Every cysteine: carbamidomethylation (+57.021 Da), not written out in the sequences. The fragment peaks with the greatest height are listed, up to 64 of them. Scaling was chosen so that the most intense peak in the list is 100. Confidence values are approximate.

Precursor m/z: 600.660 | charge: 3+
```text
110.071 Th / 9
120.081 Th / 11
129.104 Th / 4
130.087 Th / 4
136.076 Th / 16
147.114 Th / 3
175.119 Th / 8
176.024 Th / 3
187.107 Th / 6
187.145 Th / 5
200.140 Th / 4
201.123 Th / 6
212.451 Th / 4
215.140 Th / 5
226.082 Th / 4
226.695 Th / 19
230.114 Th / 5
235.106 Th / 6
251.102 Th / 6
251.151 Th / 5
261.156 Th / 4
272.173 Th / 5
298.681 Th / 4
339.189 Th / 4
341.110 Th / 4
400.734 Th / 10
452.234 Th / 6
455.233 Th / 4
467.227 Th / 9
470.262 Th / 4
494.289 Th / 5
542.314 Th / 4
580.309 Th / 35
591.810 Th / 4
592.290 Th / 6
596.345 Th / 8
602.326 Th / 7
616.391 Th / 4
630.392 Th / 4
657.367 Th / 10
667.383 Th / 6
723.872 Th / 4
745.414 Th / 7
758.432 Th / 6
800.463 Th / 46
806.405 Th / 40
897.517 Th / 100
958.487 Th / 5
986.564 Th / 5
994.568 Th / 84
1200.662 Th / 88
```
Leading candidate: IHTDLPEPPPSLTVQR - 0.99
Modifications: none
Elemental formula: C80H130N22O25
Calculated monoisotopic mass: 1798.9577 Da
Intensity explained: 58%
Cleavages seen: 8 of 15
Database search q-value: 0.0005
Protein match: Palmitoyltransferase ZDHHC8 (ZDHHC8, Q9ULC8)
Protein positions: 694-709
Species: Homo sapiens
Observed mass: 1798.958 Da
Order not shown by the fragments: I1-H2, T3-D4, P10-Q15
Marked peaks:
175.119 y1
800.463 y7
400.734 y7(2+)
897.517 y8
994.568 y9
667.383 y12(2+)
251.151 b2
467.227 b4
580.309 b5
339.189 b6(2+)
806.405 b7
452.234 b8(2+)
602.326 y11-NH3(2+)
187.145 int. LT-CO
201.123 int. SL
215.140 int. LT
110.071 imm(H)

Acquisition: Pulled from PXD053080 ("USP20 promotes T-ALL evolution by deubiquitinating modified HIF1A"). Organism(s): Homo sapiens. Sample details: material: cell lysate immunoprecipitate; genotype: USP20-Flag overexpression; treatment: anti-Flag (USP20-Flag) pull-down. Proteolysis: trypsin. Run on Orbitrap Exploris 480. Where isotope peaks gave a fragment's charge, it was converted to its singly charged m/z.